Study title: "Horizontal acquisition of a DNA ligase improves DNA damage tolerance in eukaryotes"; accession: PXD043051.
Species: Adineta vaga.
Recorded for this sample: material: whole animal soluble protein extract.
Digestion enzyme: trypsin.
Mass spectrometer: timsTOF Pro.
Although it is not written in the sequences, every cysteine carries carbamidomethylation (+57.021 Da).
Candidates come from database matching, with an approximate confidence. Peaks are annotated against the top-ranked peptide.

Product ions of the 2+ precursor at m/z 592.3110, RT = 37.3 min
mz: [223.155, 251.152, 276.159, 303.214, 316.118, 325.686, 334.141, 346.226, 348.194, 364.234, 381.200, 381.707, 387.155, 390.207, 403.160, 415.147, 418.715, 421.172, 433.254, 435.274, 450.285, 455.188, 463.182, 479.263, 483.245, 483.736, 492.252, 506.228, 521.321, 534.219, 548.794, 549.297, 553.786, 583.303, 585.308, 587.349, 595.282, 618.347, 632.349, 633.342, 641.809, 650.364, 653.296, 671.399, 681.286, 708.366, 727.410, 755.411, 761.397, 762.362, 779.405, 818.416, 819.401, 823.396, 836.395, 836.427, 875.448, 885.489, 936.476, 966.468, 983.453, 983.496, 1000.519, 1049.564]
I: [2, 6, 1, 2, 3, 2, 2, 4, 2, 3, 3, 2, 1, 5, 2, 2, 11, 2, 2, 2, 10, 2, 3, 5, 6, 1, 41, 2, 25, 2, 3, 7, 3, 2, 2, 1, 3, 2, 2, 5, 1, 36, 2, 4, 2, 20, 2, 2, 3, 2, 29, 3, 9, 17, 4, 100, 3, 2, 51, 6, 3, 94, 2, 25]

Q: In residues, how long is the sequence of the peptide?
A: Residue count: 10.

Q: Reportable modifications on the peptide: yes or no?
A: No reportable modification.

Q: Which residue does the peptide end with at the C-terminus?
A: The residue is arginine (R).

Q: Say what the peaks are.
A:
303.21 y2 +KR
450.29 y3 +F
521.32 y4 +A
650.36 y5 +E
325.69 y5^2
779.41 y6 +E
390.21 y6^2
836.43 y7 +G
418.72 y7^2
983.50 y8 +F
492.25 y8^2
548.79 y9^2 +I
348.19 b3 +SIF
433.25 y3-NH3
632.35 y5-H2O
633.34 y5-NH3
761.40 y6-H2O
381.20 y6-H2O^2
818.42 y7-H2O
819.40 y7-NH3
966.47 y8-NH3
483.25 y8-H2O^2
483.74 y8-NH3^2
583.30 p-H2O^2
334.14 internal-FGE
463.18 internal-FGEE

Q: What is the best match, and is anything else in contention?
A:
1) SIFGEEAFKR (confidence 99%)

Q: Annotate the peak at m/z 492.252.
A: m/z 492.252 is labelled y8^2, which refers to the last 8 residues (FGEEAFKR), charge 2+.

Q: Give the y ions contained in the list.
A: y2, y3, y4, y5, y6, y7, y8 and y9.